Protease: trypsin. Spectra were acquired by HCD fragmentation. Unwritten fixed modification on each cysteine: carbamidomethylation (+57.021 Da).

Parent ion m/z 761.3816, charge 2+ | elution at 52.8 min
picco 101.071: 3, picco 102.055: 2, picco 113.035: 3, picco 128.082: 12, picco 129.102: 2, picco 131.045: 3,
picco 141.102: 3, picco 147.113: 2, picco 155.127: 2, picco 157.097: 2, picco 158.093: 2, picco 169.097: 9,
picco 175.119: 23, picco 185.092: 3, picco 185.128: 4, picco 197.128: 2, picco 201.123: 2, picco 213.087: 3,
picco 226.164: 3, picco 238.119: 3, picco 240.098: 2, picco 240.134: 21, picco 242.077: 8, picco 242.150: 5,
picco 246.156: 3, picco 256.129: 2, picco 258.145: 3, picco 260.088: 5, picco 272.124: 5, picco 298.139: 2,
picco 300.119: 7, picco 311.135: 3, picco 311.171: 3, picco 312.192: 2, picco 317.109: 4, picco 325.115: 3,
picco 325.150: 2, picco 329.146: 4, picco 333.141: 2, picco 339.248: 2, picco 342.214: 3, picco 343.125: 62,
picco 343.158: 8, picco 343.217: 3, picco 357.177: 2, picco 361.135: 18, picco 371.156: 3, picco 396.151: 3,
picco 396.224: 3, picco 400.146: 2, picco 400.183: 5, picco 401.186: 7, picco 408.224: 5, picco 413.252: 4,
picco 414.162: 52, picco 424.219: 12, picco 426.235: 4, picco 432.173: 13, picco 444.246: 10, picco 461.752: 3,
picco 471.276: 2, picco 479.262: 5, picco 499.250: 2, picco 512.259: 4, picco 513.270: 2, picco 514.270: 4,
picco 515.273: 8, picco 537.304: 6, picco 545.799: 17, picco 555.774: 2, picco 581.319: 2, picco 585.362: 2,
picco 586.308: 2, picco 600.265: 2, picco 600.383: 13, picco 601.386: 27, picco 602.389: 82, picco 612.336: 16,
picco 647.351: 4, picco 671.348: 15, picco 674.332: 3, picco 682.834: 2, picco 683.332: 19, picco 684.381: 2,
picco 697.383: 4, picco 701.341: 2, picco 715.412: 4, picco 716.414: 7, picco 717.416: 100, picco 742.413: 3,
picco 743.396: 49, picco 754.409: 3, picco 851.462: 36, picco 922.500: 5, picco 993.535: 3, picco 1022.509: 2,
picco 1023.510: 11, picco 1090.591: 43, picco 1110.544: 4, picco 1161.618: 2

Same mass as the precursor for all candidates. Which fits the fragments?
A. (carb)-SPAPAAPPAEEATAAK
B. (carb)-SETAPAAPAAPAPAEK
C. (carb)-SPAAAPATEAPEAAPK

The answer is B. Matching the b and y ions to the spectrum gives 2 for A, 18 for B and 4 for C.

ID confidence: very strong, 99%
Explained peaks: Imm-E (102.055); y1-18 (129.102); b1 (131.045); y1 (147.113); int. APA (240.134); b2-18 (242.077); y2-18 (258.145); b2 (260.088); int. PAE (298.139); int. APAA (311.171); a3 (333.141); b3-18 (343.125); b3 (361.135); int. PAAPA (408.224); b4-18 (414.162); y9^2 (426.235); b4 (432.173); y4 (444.246); y10^2 (461.752); int. PAAPAA (479.262); y12^2 (545.799); y13^2 (581.319); b6 (600.265); y6 (612.336); y8 (754.409); y9 (851.462); y10 (922.500); y11 (993.535); y12 (1090.591); y13 (1161.618)